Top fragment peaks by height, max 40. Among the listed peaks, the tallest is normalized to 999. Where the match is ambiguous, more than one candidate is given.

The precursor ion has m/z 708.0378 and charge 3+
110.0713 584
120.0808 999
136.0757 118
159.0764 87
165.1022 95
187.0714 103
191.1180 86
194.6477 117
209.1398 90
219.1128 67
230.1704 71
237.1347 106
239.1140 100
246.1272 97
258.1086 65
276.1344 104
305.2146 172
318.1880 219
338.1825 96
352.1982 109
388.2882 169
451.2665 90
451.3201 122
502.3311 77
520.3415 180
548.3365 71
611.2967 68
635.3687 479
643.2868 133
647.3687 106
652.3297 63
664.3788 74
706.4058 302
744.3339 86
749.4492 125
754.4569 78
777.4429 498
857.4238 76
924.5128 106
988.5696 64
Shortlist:
1. SK(+304.21)DAAFQNVLTHVC(+57.02)LD (99%)
Elemental formula: C86[13C]7H149N23[15N]2O29S
Precursor mass error: +3.1 ppm
Intensity explained: 81%
Bonds covered: 8 of 15
Protein match: Outer mitochondrial transmembrane helix translocase (Atad1, Q9D5T0)
Residues: 346-361
Protein's organism: Mus musculus
Residues the ladder does not order: S1-K2, Q7-V9, H12-D16
Fragment ions: 120.0808 [Imm-F], 110.0713 [Imm-H], 777.4429 [b5], 635.3687 [b3], 706.4058 [b4], 318.1880 [b3 2+], 520.3415 [b2], 305.2146 [intact tag], 643.2868 [y5], 749.4492 [a5], 352.1982 [int. LTH], 924.5128 [b6], 237.1347 [int. HV], 276.1344 [int. FQ], 187.0714 [int. DA], 239.1140 [int. TH], 338.1825 [int. THV], 451.2665 [int. VLTH], 209.1398 [int. HV-CO], 159.0764 [int. DA-CO], 744.3339 [y6], 191.1180 [int. AF-CO], 502.3311 [b2-H2O], 857.4238 [y7], 548.3365 [int. K(+304.21)D], 219.1128 [int. AF], 258.1086 [int. DAA]

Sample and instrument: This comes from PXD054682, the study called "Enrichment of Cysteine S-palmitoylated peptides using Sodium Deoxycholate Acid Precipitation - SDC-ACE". Organisms in this study: Acyrthosiphon pisum and Mus musculus. Sample conditions: material: tissue membrane protein fraction (pooled TMT mix of six tissues); tmt channels: kidney, heart, brain, liver, brown adipose tissue, white adipose tissue (2 replicates each), tissue mixture; extract: SDC-ACE enriched de-palmitoylated peptides; method: TMTpro labelling, high pH RP fractionation, Orbitrap Exploris 480, HCD; fraction: high pH fraction 04. Protease: trypsin. The peptide ions were fragmented by HCD.